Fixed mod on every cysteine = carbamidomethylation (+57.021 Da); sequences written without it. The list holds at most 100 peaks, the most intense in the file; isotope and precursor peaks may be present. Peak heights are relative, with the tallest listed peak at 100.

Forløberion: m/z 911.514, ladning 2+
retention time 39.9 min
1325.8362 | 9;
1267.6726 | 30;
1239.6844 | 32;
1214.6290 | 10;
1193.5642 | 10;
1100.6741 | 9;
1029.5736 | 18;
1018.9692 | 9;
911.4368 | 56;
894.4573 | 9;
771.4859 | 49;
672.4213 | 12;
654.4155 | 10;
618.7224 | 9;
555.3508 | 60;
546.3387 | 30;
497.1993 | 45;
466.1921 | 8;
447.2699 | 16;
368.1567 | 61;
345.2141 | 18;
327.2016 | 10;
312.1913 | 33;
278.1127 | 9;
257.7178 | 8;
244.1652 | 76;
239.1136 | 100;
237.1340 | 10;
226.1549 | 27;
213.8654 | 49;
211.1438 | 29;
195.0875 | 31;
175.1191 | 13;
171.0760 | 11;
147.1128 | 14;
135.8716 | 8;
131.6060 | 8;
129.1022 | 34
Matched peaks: 147.11: y1 +K, 244.17: y2 +P, 345.21: y3 +T, 555.35: y5 +PL, 654.42: y6 +V, 1100.67: y10, 1325.84: y12 +PK, 239.11: b2 +TH, 368.16: b3 +E, 497.20: b4 +E, 1267.67: b11, 129.10: y1-H2O, 226.15: y2-H2O, 327.20: y3-H2O, 1239.68: a11, 211.14: int PL, 237.13: int VH, 312.19: int PLT, 447.27: int PLVH, 546.34: int PLVHV, 672.42: int PKPLVH
Best match: THEEPKPLVHVPLTPK
Confidence: confident
Formula: C84H136N22O23 | Bonds covered: 9 of 15 | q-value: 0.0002 | Neutral mass: 1821.013 Da | Residues the ladder does not order: T1-H2, P5-K6, P7-H10, P12-L13

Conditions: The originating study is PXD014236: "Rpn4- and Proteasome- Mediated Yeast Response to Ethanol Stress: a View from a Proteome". The sample was prepared from Saccharomyces cerevisiae. Protein digestion was performed with trypsin. Which instrument? Q Exactive HF.